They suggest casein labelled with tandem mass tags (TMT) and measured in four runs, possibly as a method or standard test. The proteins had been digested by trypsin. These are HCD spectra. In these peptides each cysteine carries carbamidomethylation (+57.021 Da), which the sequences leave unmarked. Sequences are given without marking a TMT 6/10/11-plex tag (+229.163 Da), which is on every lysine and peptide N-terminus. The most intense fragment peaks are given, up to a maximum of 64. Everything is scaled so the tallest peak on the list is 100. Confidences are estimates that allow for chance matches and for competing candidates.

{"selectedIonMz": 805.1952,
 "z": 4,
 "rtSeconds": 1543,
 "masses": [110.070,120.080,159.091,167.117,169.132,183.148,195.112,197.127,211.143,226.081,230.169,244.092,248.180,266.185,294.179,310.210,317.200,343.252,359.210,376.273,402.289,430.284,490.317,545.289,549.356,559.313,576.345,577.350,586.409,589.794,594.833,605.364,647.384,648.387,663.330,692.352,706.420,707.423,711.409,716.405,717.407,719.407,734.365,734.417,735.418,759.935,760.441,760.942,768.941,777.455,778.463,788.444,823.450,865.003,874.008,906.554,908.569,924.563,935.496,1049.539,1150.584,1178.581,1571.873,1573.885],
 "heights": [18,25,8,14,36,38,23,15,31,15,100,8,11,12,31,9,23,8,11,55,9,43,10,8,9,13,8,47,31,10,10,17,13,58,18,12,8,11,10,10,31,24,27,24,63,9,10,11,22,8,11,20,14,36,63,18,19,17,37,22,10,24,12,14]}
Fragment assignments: 376.273 is y1, 586.409 is y3, 924.563 is y6, 719.407 is y10^2, 768.941 is y11^2, 874.008 is y13^2, 317.200 is b1, 430.284 is b2, 577.350 is b3, 648.387 is b4, 735.418 is b5, 935.496 is b7, 1049.539 is b8, 1178.581 is b9, 717.407 is b5-H2O, 788.444 is b6-H2O, 402.289 is a2, 549.356 is a3, 707.423 is a5, 1150.584 is a9, 167.117 is internal PP-CO, 169.132 is internal PV-CO, 183.148 is internal PL-CO, 195.112 is internal PP, 197.127 is internal PV, 211.143 is internal PL, 226.081 is internal EN-H2O, 244.092 is internal EN, 294.179 is internal PPV, 310.210 is internal VPL, 120.080 is imm F, 159.091 is imm W, 230.169 is cleaved tag
Top hit: SLFASAENEPPVPLVGNWRP[Oxidation]PQPIK
Reliability: less likely, 30%
Competing matches: SLFASAENEPPVPLVGNWRPP[Oxidation]QPIK - less likely, 30%; SLFASAENEPPVPLVGNW[Oxidation]RPPQPIK - less likely, 5%
These differ only in where the modification sits.